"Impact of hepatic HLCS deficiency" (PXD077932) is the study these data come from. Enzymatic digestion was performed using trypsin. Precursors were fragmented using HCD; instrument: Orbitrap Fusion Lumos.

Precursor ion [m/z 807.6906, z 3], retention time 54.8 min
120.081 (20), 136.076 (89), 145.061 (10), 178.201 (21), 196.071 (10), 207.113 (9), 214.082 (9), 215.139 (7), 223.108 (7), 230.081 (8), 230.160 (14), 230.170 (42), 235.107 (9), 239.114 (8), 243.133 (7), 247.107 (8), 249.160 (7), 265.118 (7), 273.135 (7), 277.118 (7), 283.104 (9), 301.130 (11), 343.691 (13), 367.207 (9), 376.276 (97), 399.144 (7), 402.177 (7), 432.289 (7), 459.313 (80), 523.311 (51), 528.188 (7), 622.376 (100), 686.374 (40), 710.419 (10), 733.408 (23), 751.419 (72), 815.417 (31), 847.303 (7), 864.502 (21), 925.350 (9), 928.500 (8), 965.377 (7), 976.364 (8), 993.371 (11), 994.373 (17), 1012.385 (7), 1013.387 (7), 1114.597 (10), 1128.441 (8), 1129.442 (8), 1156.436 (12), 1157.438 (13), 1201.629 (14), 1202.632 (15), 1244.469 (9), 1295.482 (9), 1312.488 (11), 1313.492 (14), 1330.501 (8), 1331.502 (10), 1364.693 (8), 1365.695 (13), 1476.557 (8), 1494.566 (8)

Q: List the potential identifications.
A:
#1 GSSSFEC[Carbamidomethyl]THYSSYLEYM[Oxidation]K[TMT6plex] - 99%

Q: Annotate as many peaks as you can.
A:
376.28,y_1+
523.31,y_2+
686.37,y_3+
343.69,y_3++
815.42,y_4+
928.50,y_5+
145.06,b_2+
993.37,b_9+
1156.44,b_10+
1330.50,b_12+
459.31,y_2-CH4SO+
622.38,y_3-CH4SO+
751.42,y_4-CH4SO+
864.50,y_5-CH4SO+
1114.60,y_7-CH4SO+
1201.63,y_8-CH4SO+
1364.69,y_9-CH4SO+
214.08,b_3-H2O+
1312.49,b_12-H2O+
965.38,a_9+
1128.44,a_10+
399.14,internal-C[Carbamidomethyl]TH
402.18,internal-THY
528.19,internal-EC[Carbamidomethyl]TH
120.08,imm. F
136.08,imm. Y
230.17,cleaved tag
1129.44,a_10+ iso1
1157.44,b_10+ iso1
1202.63,y_8-CH4SO+ iso1
1313.49,b_12-H2O+ iso1
1331.50,b_12+ iso1
1365.70,y_9-CH4SO+ iso1

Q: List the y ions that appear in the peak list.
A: y1, y2, y3, y4 and y5.

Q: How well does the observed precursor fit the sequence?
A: Compared with the calculated m/z (807.6907), the error amounts to -0.2 ppm.

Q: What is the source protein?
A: Catechol O-methyltransferase (Comt, O88587), residues 228 to 245.